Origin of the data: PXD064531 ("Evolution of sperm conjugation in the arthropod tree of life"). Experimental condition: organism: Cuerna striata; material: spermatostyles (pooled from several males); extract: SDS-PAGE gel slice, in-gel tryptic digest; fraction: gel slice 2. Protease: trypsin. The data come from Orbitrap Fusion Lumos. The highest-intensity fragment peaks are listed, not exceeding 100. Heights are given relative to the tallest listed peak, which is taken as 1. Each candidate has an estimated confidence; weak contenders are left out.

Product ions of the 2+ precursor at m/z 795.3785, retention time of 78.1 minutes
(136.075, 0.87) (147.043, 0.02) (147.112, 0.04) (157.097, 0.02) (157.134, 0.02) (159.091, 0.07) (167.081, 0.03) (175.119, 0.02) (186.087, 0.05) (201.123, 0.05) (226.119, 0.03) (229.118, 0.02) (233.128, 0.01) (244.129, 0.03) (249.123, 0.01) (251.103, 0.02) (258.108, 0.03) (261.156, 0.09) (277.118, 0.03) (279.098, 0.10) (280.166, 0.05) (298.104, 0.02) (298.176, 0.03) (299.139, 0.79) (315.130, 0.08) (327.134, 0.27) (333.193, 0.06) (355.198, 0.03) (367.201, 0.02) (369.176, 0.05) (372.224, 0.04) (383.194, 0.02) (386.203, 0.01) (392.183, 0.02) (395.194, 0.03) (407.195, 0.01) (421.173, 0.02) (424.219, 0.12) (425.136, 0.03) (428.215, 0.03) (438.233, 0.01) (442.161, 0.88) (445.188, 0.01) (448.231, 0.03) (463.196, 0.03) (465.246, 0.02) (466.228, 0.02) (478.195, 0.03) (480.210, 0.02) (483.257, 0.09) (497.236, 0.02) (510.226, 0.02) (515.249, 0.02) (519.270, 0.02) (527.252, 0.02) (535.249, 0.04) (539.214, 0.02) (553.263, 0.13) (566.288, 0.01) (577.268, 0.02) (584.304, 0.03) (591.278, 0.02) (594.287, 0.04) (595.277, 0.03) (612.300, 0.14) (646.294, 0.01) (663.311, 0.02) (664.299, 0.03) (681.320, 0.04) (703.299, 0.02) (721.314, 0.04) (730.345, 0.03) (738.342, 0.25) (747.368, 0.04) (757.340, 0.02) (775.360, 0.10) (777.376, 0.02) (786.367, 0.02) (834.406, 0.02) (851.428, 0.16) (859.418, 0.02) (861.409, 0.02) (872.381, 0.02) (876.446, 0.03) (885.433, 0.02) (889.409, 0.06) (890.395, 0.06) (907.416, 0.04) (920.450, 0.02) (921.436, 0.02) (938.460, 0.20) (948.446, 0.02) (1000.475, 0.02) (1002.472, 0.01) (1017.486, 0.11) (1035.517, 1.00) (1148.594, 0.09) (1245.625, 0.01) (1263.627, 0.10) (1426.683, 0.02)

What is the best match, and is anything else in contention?
YYDLPSLGQEYNK (confidence 99%)

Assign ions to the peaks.
imm Y = 136.075 | y1 = 147.112 | internal-GQ = 186.087 | internal-SL = 201.123 | internal-DL = 229.118 | y2-NH3 = 244.129 | internal-YD-CO = 251.103 | internal-QE = 258.108 | y2 = 261.156 | internal-YD = 279.098 | internal-LPS-H2O = 280.166 | internal-LPS = 298.176 | a2 = 299.139 | internal-GQE = 315.130 | b2 = 327.134 | internal-PSLG = 355.198 | internal-SLGQ = 386.203 | internal-YDL = 392.183 | y3-NH3 = 407.195 | internal-QEY = 421.173 | y3 = 424.219 | internal-LGQE = 428.215 | b3 = 442.161 | internal-GQEY = 478.195 | internal-PSLGQ = 483.257 | y4-H2O = 535.249 | y4 = 553.263 | y10-NH3++ = 566.288 | internal-PSLGQE = 612.300 | y5-H2O = 663.311 | y5-NH3 = 664.299 | y5 = 681.320 | b6-H2O = 721.314 | y6 = 738.342 | prec-H2O++ = 786.367 | b7-H2O = 834.406 | y7 = 851.428 | y8-H2O = 920.450 | y8-NH3 = 921.436 | y8 = 938.460 | y9 = 1035.517 | y10 = 1148.594 | y11 = 1263.627 | y12 = 1426.683